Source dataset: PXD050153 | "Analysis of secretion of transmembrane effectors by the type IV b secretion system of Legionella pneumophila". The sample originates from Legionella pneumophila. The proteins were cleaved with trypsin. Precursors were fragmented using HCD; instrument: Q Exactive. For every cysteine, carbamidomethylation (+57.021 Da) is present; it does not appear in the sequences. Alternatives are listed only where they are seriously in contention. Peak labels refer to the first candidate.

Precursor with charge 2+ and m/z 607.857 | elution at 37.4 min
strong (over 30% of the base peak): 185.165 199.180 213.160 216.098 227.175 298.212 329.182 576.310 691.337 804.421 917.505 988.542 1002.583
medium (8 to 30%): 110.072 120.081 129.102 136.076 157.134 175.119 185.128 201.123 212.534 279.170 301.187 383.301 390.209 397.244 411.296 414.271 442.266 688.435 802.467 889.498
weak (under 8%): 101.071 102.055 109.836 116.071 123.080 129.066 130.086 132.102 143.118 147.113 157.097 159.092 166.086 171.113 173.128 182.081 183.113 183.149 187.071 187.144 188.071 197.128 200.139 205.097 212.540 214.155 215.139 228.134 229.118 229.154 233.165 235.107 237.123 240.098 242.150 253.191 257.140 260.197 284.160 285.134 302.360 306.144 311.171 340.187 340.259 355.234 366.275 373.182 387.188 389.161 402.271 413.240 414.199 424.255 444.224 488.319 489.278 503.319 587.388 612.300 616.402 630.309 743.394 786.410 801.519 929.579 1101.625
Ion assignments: 175.119 (y1 +R); 390.209 (y3 +SQ); 489.278 (y4 +V); 576.310 (y5 +S); 691.337 (y6 +D); 804.421 (y7 +L); 917.505 (y8 +I); 988.542 (y9 +A); 1101.625 (y10 +L); 227.175 (b2 +LL); 298.212 (b3 +A); 411.296 (b4 +I); 373.182 (y3-NH3); 786.410 (y7-H2O); 199.180 (a2); 383.301 (a4); 157.134 (internal LA-CO); 185.128 (internal LA); 201.123 (internal LD-CO); 216.098 (internal SQ); 229.118 (internal LD); 413.240 (internal AILD); 101.071 (imm Q)
Peptide call: LLAILDSVSQR (0.99)
Calculated monoisotopic mass: 1213.7030 Da
Intensity explained: 55%
Cleavages seen: 9 of 10
Order not shown by the fragments: S9-Q10